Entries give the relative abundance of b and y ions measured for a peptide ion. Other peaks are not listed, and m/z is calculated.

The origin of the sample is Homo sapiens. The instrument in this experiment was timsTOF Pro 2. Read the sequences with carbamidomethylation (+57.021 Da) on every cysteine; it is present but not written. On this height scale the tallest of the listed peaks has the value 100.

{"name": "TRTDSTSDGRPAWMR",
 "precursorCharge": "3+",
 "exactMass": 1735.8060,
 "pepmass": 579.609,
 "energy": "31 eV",
 "msms": [[437.23, 57, "y7^2"], [474.23, 12, "b4"], [494.74, 38, "y8^2"], [538.26, 70, "y9^2"], [632.30, 66, "y11^2"], [660.33, 13, "y5"], [716.33, 100, "b13^2"], [740.34, 71, "y13^2"], [749.34, 16, "b7"], [864.37, 56, "b8"]]}

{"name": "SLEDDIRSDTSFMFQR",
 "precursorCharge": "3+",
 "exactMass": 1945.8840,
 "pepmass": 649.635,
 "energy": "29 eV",
 "msms": [[303.18, 62, "y2"], [364.68, 52, "y5^2"], [415.21, 44, "b7^2"], [445.19, 24, "b4"], [450.25, 53, "y3"], [516.24, 38, "y8^2"], [560.22, 51, "b5"], [581.29, 37, "y4"], [637.80, 8, "y10^2"], [694.34, 42, "y11^2"], [728.35, 22, "y5"], [751.86, 45, "y12^2"], [809.37, 89, "y13^2"], [815.39, 9, "y6"], [829.41, 19, "b7"], [873.89, 100, "y14^2"], [916.43, 22, "y7"], [916.44, 27, "b8"], [930.43, 34, "y15^2"], [1031.46, 15, "y8"], [1031.46, 15, "b9"], [1118.49, 34, "y9"], [1132.51, 16, "b10"], [1219.54, 22, "b11"]]}

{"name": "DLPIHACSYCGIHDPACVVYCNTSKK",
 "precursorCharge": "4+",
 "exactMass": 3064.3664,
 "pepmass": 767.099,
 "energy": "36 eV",
 "msms": [[229.12, 89, "b2"], [326.17, 44, "b3"], [362.24, 25, "y3"], [450.72, 61, "y7^2"], [577.33, 46, "y5"], [694.31, 10, "b12^2"], [713.84, 43, "y12^2"], [737.36, 64, "y6"], [894.41, 23, "b8"], [900.42, 45, "y7"], [904.40, 26, "b16^2"], [984.41, 100, "b17^2"], [999.49, 35, "y8"], [1033.95, 47, "b18^2"], [1083.48, 79, "b19^2"], [1258.59, 62, "y10"]]}

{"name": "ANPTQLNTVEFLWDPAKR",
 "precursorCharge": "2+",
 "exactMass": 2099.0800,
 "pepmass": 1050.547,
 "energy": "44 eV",
 "msms": [[471.30, 74, "y4"], [586.33, 82, "y5"], [1032.56, 22, "y8"], [1068.53, 100, "b10"], [1475.76, 52, "y12"]]}

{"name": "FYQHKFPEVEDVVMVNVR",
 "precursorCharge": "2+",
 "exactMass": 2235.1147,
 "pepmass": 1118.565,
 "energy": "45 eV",
 "msms": [[388.23, 75, "y3"], [576.26, 24, "b4"], [618.34, 30, "y5"], [704.35, 37, "b5"], [717.41, 55, "y6"], [816.48, 46, "y7"], [851.42, 26, "b6"], [931.50, 22, "y8"], [1159.61, 42, "y10"], [1176.58, 10, "b9"], [1305.63, 22, "b10"], [1385.71, 100, "y12"], [1532.78, 34, "y13"]]}

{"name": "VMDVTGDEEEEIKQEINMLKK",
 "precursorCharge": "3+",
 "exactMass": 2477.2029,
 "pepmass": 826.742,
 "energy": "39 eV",
 "msms": [[231.12, 42, "b2"], [346.14, 70, "b3"], [388.29, 35, "y3"], [445.21, 52, "b4"], [546.26, 63, "b5"], [622.87, 48, "y10^2"], [633.38, 25, "y5"], [746.46, 26, "y6"], [847.35, 14, "b8"], [875.50, 19, "y7"], [880.96, 74, "y14^2"], [938.47, 33, "y15^2"], [966.98, 59, "y16^2"], [1017.51, 42, "y17^2"], [1067.04, 100, "y18^2"], [1124.55, 80, "y19^2"], [1131.66, 14, "y9"], [1190.07, 23, "y20^2"], [1244.74, 33, "y10"]]}

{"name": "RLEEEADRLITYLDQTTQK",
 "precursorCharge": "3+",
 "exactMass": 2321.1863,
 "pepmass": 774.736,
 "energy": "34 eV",
 "msms": [[275.17, 70, "y2"], [376.22, 85, "y3"], [399.24, 75, "b3"], [500.25, 37, "b8^2"], [528.28, 49, "b4"], [605.33, 30, "y5"], [613.33, 40, "b10^2"], [663.85, 34, "b11^2"], [720.35, 64, "y6"], [740.41, 36, "y12^2"], [745.39, 33, "b12^2"], [833.44, 55, "y14^2"], [859.44, 100, "b14^2"], [897.97, 67, "y15^2"], [923.47, 67, "b15^2"], [973.99, 30, "b16^2"], [1024.52, 16, "b17^2"], [1088.55, 33, "b18^2"], [1097.55, 16, "y9"], [1112.57, 56, "b9"]]}

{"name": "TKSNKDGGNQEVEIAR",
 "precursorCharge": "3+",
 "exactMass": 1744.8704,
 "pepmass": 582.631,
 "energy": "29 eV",
 "msms": [[230.15, 29, "b2"], [246.16, 31, "y2"], [359.24, 44, "y3"], [431.22, 97, "b4"], [451.72, 22, "b9^2"], [488.28, 19, "y4"], [515.75, 20, "b10^2"], [559.32, 41, "b5"], [580.27, 42, "b11^2"], [587.35, 100, "y5"], [629.80, 26, "b12^2"], [658.33, 36, "y12^2"], [715.36, 11, "y13^2"], [716.39, 37, "y6"], [750.87, 55, "b14^2"], [758.87, 25, "y14^2"], [786.39, 19, "b15^2"], [788.39, 19, "b8"], [844.45, 10, "y7"], [1015.52, 19, "y9"], [1187.57, 11, "y11"], [1258.60, 9, "b12"]]}

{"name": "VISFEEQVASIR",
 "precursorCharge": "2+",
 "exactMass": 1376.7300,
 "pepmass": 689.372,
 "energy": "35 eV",
 "msms": [[213.16, 18, "b2"], [300.19, 25, "b3"], [375.24, 36, "y3"], [446.27, 58, "y4"], [447.26, 11, "b4"], [545.34, 76, "y5"], [576.30, 5, "b5"], [673.40, 31, "y6"], [705.35, 30, "b6"], [802.44, 33, "y7"], [833.40, 6, "b7"], [931.48, 45, "y8"], [932.47, 5, "b8"], [1078.55, 32, "y9"], [1165.58, 100, "y10"], [1278.67, 22, "y11"]]}

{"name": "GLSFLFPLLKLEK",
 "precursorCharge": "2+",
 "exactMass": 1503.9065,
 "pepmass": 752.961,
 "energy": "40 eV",
 "msms": [[258.14, 16, "b3"], [389.24, 13, "y3"], [405.21, 62, "b4"], [517.33, 42, "y4"], [518.30, 40, "b5"], [630.42, 21, "y5"], [743.50, 81, "y6"], [840.56, 100, "y7"], [987.62, 11, "y8"], [1100.71, 92, "y9"], [1229.77, 11, "b11"], [1334.81, 13, "y11"]]}